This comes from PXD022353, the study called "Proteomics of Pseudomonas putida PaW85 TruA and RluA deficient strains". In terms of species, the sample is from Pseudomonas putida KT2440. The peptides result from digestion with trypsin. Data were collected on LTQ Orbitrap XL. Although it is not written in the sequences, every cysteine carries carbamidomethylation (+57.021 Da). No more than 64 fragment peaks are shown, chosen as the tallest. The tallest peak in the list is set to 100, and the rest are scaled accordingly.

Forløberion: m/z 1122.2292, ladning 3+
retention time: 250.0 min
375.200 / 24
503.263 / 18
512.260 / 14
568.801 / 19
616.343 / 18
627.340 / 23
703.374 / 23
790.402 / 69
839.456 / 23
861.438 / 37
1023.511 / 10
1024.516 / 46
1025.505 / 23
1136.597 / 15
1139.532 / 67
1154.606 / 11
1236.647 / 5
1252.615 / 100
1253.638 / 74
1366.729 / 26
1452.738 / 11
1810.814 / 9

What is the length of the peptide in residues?
It contains 31 residues.

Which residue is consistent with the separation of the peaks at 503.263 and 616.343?
The gap is 113.080, which matches leucine or isoleucine (L/I), residue mass 113.084.

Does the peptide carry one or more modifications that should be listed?
No, none to report.

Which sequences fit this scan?
QLLQADAVDSIVLSTNDESILDYASSLQNNK
Conf.: probable

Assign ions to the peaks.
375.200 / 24 [y3]
503.263 / 18 [y4]
512.260 / 14 [?]
568.801 / 19 [?]
616.343 / 18 [y5]
627.340 / 23 [?]
703.374 / 23 [y6]
790.402 / 69 [y7]
839.456 / 23 [b8]
861.438 / 37 [y8]
1023.511 / 10 [b10-H2O]
1024.516 / 46 [y9]
1025.505 / 23 [?]
1136.597 / 15 [b11-H2O]
1139.532 / 67 [y10]
1154.606 / 11 [b11]
1236.647 / 5 [b12-NH3]
1252.615 / 100 [y11]
1253.638 / 74 [?]
1366.729 / 26 [?]
1452.738 / 11 [y13]
1810.814 / 9 [?]

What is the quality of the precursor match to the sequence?
The calculated value is m/z 1122.2300, and the resulting error is -0.7 ppm.

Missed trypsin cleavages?
No, none.

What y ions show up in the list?
y3, y4, y5, y6, y7, y8, y9, y10, y11 and y13.